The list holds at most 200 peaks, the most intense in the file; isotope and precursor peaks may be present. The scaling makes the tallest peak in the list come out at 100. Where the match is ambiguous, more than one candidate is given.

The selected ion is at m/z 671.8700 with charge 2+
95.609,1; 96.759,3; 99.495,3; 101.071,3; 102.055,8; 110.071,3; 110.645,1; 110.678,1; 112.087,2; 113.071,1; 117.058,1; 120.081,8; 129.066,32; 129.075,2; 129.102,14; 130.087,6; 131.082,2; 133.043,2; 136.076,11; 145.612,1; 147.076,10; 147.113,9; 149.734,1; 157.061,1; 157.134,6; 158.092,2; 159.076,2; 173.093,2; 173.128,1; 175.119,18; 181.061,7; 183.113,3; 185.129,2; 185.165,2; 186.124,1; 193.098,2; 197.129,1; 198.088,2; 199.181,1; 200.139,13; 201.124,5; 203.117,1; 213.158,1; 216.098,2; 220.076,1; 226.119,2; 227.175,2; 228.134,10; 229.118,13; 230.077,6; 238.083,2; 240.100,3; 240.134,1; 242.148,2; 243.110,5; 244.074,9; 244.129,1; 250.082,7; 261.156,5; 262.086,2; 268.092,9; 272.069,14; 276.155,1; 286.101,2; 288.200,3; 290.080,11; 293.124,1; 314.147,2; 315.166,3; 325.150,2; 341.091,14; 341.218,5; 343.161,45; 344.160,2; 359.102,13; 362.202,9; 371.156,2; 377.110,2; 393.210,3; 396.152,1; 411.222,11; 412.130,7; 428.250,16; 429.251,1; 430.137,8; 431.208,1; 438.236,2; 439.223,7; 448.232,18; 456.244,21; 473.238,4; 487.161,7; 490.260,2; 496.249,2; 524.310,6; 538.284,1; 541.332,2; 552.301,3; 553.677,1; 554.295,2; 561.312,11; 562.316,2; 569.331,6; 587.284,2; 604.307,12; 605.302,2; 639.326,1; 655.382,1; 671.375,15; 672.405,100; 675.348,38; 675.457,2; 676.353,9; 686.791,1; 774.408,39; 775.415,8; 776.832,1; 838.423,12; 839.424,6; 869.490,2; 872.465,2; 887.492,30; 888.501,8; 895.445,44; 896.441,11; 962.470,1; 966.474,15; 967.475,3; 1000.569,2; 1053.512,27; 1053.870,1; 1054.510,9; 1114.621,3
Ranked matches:
1) LDNLLVANQTNK (0.99)
Modified residues: none
Cleavages seen: 10 of 11
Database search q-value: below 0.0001
Measured neutral mass: 1341.725 Da
Order taken from the database: L1-D2
What each peak is:
ion	m/z
y1	147.113
y2	261.156
y3	362.202
y4	490.260
y5	604.307
y6	675.348
y7	774.408
y8	887.492
y9	1000.569
y10	1114.621
b2	229.118
b3	343.161
b4	456.244
b5	569.331
y1-H2O	129.102
y1-NH3	130.087
y2-NH3	244.129
y4-NH3	473.238
y5-NH3	587.284
y8-H2O	869.490
b3-H2O	325.150
b4-H2O	438.236
b4-NH3	439.223
b5-NH3	552.301
a2	201.124
a3	315.166
a4	428.250
a5	541.332
int ANQ	314.147
int NLL	341.218
imm(Q)	101.071
b3 isotope	344.160
a4 isotope	429.251
y6 isotope	676.353
y7 isotope	775.415
y8 isotope	888.501
Likely also present: EC(cam)SAGYNLC(cam)LR/2 at m/z 671.80, with y1 175.119, y2 288.200, b2 290.080, b3 377.110, y3 448.232, y6 838.423, y7 895.445, y9 1053.512

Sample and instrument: Sample origin: Trichoplax sp. H2. Experimental condition: material: whole animals. Digestion was done with trypsin. MS instrument: Q Exactive | fragmentation: HCD.